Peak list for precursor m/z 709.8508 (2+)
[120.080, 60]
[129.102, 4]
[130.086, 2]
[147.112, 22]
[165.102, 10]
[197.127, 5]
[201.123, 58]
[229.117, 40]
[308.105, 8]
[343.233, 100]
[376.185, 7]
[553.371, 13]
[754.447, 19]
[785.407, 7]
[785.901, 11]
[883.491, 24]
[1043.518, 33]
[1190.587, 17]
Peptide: DLFC(+57.02)ESNPIPVK [secure]
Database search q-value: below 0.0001 | Protein: 4-hydroxy-tetrahydrodipicolinate synthase (dapA, Q88NH2) | Organism: Pseudomonas putida | Observed mass: 1417.687 Da | Residues whose order the peaks leave open: D1-L2, S6-N7, P8-I9, P10-V11
Assignments: 120.08 (Imm-F), 129.10 (y(1)-H2O), 130.09 (y(1)-NH3), 147.11 (y(1)), 197.13 (PV internal), 201.12 (a(2)), 229.12 (b(2)), 308.11 (FC(+57.02) internal), 343.23 (y(3)), 376.19 (b(3)), 553.37 (y(5)), 754.45 (y(7)), 883.49 (y(8)), 1043.52 (y(9)), 1190.59 (y(10))

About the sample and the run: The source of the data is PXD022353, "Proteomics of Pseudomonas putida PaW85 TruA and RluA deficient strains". This sample is of Pseudomonas putida KT2440 origin. The proteins had been digested by trypsin. MS instrument: LTQ Orbitrap XL.